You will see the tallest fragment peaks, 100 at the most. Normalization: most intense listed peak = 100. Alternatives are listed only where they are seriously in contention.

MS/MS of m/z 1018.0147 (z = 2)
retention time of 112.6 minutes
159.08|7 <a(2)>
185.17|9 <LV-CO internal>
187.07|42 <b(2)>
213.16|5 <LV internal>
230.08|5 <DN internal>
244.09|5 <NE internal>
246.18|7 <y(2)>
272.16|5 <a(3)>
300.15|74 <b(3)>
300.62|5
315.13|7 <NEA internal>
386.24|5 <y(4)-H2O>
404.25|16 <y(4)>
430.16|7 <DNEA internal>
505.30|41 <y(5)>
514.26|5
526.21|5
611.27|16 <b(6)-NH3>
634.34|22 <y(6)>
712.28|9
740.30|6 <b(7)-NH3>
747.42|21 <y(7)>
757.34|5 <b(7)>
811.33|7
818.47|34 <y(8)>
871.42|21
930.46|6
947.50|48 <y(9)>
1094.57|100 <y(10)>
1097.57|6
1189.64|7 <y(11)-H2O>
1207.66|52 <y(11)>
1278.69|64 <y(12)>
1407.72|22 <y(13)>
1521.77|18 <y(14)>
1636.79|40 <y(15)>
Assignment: GELVDNEALFEALETGTVK (confidence 99%)
Chemical formula: C89H143N21O33
Theoretical neutral mass: 2034.0157 Da
Backbone bonds with an ion: 15 of 18
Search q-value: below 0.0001
Source protein: D-3-phosphoglycerate dehydrogenase (IGS65_000500, A0AAX1K2S6)
Precursor neutral mass: 2034.015 Da

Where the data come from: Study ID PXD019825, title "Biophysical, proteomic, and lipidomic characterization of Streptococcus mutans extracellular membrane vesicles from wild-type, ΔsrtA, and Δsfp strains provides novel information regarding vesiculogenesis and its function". Source species: Streptococcus mutans serotype C. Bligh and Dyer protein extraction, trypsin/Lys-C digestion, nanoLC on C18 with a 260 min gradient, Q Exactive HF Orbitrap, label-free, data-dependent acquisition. The sample: material: cytoplasmic membrane; medium: Terleckyj defined medium; genotype: sfp deletion. The enzyme used for digestion was trypsin. MS used: Q Exactive HF.